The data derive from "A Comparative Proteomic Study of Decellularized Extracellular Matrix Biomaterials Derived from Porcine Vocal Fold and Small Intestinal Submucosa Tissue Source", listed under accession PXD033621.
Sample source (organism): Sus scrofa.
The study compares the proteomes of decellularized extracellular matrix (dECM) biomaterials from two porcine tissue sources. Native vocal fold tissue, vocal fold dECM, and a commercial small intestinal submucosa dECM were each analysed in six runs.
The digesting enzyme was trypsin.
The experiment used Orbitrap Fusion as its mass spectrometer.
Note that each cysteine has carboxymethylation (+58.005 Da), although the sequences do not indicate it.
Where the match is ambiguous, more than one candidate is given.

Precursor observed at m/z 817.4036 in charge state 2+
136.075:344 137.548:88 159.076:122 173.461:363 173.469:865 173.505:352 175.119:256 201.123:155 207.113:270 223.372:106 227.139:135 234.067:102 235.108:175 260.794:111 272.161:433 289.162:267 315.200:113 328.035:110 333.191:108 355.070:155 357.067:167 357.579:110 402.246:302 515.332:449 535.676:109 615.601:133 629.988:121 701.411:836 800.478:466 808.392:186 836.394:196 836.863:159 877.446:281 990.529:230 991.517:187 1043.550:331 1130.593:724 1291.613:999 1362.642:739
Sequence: SALACSNEVWLLNR - confident, 99%
Modified residues: only the fixed ones | Monoisotopic mass: 1632.7930 Da | Error: -0.2 ppm | Intensity explained: 54% | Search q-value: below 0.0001 | Precursor neutral mass: 1632.793 Da
Interpreted peaks:
159.08,b(2)
175.12,y(1)
272.16,b(3)
289.16,y(2)
402.25,y(3)
515.33,y(4)
701.41,y(5)
800.48,y(6)
808.39,prec-H2O++
1043.55,y(8)
1130.59,y(9)
1291.61,y(10)
1362.64,y(11)